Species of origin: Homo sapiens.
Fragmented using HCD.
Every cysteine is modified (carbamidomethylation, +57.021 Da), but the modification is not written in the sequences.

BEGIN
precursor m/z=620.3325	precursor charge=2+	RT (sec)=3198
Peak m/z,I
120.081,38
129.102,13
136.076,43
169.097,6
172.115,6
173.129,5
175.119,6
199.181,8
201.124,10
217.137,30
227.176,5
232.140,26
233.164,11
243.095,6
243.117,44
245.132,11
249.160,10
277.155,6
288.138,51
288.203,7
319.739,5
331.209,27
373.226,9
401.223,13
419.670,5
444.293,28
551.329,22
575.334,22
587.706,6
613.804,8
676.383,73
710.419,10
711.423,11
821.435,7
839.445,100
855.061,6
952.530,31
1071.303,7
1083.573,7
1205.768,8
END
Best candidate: GVMLYTMLVGR
Certainty: 99%
Theoretical neutral mass: 1238.6515 Da
Share of listed intensity explained: 69%
Bond coverage: 9 of 10
Order not fixed by the main ion series: G1-V2
Fragment matches: {"a2+": 129.102, "imm(Y)": 136.076, "y1+": 175.119, "int. ML-CO": 217.137, "y2+": 232.140, "int. ML": 245.132, "int. LY-CO": 249.160, "int. LY": 277.155, "b3+": 288.138, "y3+": 331.209, "a4+": 373.226, "b4+": 401.223, "y4+": 444.293, "y5+": 575.334, "y6+": 676.383, "y7-H2O+": 821.435, "y7+": 839.445, "y8+": 952.530, "y9+": 1083.573}